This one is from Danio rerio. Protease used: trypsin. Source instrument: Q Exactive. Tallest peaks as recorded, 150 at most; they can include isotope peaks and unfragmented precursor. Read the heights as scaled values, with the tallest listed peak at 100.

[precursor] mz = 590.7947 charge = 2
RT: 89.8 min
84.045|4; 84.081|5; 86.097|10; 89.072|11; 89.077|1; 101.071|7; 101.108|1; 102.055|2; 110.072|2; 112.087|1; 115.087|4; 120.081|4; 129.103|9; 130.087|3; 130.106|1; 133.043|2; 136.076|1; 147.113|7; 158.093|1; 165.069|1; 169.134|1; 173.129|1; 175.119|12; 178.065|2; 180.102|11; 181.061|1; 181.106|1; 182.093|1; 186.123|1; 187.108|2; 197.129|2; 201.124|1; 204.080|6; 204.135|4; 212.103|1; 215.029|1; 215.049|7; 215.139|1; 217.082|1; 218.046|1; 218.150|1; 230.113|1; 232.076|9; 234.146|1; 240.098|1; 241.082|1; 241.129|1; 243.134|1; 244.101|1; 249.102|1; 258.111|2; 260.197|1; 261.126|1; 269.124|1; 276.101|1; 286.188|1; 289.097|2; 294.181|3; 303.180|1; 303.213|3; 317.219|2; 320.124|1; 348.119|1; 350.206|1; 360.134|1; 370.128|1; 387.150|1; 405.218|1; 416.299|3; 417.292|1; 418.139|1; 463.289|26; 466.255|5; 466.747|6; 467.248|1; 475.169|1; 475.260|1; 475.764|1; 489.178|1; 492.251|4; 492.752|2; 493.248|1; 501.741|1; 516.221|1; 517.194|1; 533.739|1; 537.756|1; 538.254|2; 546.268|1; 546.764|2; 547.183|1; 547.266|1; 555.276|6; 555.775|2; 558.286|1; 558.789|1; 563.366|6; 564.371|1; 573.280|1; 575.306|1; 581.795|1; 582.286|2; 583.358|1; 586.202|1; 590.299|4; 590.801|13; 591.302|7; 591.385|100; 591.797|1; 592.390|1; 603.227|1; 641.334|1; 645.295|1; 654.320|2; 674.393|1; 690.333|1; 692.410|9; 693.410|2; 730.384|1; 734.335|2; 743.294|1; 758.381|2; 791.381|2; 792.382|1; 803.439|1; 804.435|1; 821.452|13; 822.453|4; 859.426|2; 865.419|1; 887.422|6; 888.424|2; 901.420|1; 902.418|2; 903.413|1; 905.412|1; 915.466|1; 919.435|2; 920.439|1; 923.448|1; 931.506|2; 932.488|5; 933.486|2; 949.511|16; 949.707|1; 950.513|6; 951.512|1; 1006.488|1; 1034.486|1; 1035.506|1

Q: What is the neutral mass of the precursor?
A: In daltons, 1179.575, from (m/z − 1.00728) × 2.

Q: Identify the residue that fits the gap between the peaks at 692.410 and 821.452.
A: The difference is 129.042, which corresponds to glutamate (E), residue mass 129.043.

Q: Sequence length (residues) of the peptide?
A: The peptide has 9 residues.

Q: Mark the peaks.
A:
175.119: y1
303.213: y2
416.299: y3
563.366: y4
692.410: y5
821.452: y6
949.511: y7
475.260: y7++
555.276: y8++
232.076: b2
360.134: b3
489.178: b4
158.093: y1-NH3
286.188: y2-NH3
674.393: y5-H2O
803.439: y6-H2O
931.506: y7-H2O
932.488: y7-NH3
466.255: y7-H2O++
466.747: y7-NH3++
546.268: y8-H2O++
546.764: y8-NH3++
204.080: a2
582.286: precursor-NH3++
230.113: QE-CO internal
240.098: QE-H2O internal
258.111: QE internal
289.097: C[Carbamidomethyl]Q internal
387.150: QEE internal
418.139: C[Carbamidomethyl]QE internal
547.183: C[Carbamidomethyl]QEE internal
84.045: immonium E-H2O
84.081: immonium K-NH3
86.097: immonium L/I
101.071: immonium Q
101.108: immonium K
102.055: immonium E
112.087: immonium R-NH3
120.081: immonium F
133.043: immonium C(cam)
467.248: y7-NH3++ isotope
475.764: y7++ isotope
547.266: y8-NH3++ isotope
555.775: y8++ isotope
564.371: y4 isotope
693.410: y5 isotope
804.435: y6-H2O isotope
822.453: y6 isotope
933.486: y7-NH3 isotope
950.513: y7 isotope
951.512: y7 2nd isotope

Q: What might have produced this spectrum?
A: AC[Carbamidomethyl]QEEFIKR, probability 0.99

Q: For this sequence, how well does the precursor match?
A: Expected m/z 590.7926; deviation +3.6 ppm.

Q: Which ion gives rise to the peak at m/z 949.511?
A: Identity of m/z 949.511: y7 - the last 7 residues (QEEFIKR), charge 1+.

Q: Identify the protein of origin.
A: Fructose-bisphosphate aldolase (aldoaa, Q803Q7), residues 323 to 331.

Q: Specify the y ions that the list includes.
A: y1, y2, y3, y4, y5, y6, y7 and y8.